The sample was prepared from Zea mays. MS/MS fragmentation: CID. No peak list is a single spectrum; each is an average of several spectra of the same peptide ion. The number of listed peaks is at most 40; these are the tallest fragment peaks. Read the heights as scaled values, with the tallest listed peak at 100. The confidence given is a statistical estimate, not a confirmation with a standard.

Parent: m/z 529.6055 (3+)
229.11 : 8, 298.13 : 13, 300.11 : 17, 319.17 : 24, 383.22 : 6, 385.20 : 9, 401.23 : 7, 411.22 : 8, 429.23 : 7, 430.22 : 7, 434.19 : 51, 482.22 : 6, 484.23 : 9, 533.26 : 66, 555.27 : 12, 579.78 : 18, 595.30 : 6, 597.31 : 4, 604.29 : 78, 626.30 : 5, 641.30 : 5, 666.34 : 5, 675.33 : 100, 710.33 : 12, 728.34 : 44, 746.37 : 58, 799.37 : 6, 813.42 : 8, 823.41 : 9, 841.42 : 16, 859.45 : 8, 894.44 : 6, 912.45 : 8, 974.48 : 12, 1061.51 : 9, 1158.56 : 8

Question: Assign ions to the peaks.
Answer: 319.17 y3 +SGR, 434.19 y4 +D, 533.26 y5 +V, 604.29 y6 +A, 675.33 y7 +A, 746.37 y8 +A, 859.45 y9 +L, 430.22 y9++, 974.48 y10 +D, 1061.51 y11 +S, 1158.56 y12 +P, 579.78 y12++, 229.11 b2 +LD, 429.23 b4 +SL, 728.34 b7 +PSD, 841.42 b8 +L, 912.45 b9 +A, 298.13 b3-H2O, 411.22 b4-H2O, 595.30 b6-H2O, 710.33 b7-H2O, 823.41 b8-H2O, 894.44 b9-H2O, 401.23 a4, 813.42 a8, 300.11 int PSD, 385.20 int SLPS, 484.23 int PSDLA, 555.27 int PSDLAA

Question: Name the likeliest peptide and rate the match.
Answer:
#1 LDSLPSDLAAAVDSGR | 0.99

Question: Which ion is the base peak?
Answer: The ion y7 accounts for m/z 675.33: the last 7 residues (AAVDSGR), charge 1+.

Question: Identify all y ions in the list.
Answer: y3, y4, y5, y6, y7, y8, y9, y10, y11 and y12.

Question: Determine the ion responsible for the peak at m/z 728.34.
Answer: You are looking at b7 at m/z 728.34, which corresponds to the first 7 residues (LDSLPSD), charge 1+.

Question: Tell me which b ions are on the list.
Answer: b2, b4, b7, b8 and b9.